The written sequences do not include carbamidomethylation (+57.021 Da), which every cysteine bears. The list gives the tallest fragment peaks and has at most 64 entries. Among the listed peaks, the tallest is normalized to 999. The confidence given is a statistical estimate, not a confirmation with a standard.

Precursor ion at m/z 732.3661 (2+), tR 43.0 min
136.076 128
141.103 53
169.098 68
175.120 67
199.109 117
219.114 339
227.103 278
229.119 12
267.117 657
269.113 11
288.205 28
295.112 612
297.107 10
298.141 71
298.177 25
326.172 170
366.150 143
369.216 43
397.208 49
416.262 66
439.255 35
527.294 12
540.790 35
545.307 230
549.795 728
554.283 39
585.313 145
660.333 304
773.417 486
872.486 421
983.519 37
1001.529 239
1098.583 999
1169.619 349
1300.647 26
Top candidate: YMAPEVLDEQIR
Confidence: 99%
Modifications: none
Elemental formula: C64H102N16O21S
Precursor error: +3.4 ppm
Cleavages seen: 10 of 11
Protein match: Activin receptor type-1-like (ACVRL1, P37023)
Location: 375-386
Protein's organism: Homo sapiens
Precursor neutral mass: 1462.718 Da
Residues the ladder does not order: Y1-M2
Fragment assignments: y9 at 1098.583 | y9^2+ at 549.795 | a2 at 267.117 | b2 at 295.112 | y6 at 773.417 | y7 at 872.486 | y10 at 1169.619 | y5 at 660.333 | PE internal at 227.103 | y8 at 1001.529 | y4 at 545.307 | PEV internal at 326.172 | y10^2+ at 585.313 | b3 at 366.150 | Imm-Y at 136.076 | PE-CO internal at 199.109 | APE internal at 298.141 | AP internal at 169.098 | y1 at 175.120 | y3 at 416.262 | AP-CO internal at 141.103 | APEV internal at 397.208 | PEVLD internal at 554.283 | y8-H2O at 983.519 | y9-H2O^2+ at 540.790 | PEVL internal at 439.255 | y2 at 288.205 | y4-H2O at 527.294 | EV internal at 229.119

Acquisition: Sampled organism(s): Homo sapiens. The protein sample was treated with trypsin for digestion. The fragments were produced by HCD.